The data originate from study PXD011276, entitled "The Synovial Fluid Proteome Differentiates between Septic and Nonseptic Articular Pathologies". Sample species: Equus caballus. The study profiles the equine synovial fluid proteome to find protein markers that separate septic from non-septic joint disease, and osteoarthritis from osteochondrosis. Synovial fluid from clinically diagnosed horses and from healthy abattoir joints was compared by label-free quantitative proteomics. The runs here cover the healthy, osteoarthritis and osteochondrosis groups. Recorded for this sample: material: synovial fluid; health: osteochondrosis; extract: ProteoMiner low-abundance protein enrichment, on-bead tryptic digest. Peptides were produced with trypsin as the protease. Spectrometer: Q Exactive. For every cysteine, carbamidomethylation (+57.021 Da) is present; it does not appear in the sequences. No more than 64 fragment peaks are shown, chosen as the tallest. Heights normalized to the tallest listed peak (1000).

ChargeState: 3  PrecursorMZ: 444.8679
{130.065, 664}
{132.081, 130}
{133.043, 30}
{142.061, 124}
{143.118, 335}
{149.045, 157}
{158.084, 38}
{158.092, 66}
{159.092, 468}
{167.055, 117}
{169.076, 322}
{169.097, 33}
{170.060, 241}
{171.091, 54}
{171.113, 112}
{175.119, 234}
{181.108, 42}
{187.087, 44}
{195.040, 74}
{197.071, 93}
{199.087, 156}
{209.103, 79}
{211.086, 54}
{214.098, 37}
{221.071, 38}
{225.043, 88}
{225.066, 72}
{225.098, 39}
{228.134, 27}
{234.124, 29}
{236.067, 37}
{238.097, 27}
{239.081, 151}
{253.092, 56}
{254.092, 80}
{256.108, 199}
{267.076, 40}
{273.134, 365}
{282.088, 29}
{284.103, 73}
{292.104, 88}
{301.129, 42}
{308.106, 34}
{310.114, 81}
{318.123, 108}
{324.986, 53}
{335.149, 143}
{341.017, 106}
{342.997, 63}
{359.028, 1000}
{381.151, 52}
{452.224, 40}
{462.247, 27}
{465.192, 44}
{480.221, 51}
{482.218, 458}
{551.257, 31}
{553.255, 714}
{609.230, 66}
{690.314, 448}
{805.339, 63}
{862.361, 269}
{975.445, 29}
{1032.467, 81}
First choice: NWGLGDHAFCR
Estimated probability: 0.99
Chemical formula: C58H81N19O16S; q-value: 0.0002; Protein match: Coagulation factor XII (F12, F7DGR1); Taxon: Equus caballus; Order taken from the database: N1-W2
Fragment matches:
imm C(cam) 133.043
y_1-NH3 158.092
imm W 159.092
y_1 175.119
int. GLG 228.134
a_2 273.134
b_2-NH3 284.103
b_2 301.129
int. GDH 310.114
y_2-NH3 318.123
y_2 335.149
int. GDHA 381.151
y_3-NH3 465.192
y_3 482.218
y_4 553.255
y_5 690.314
y_6 805.339
y_7 862.361
y_8 975.445
y_9 1032.467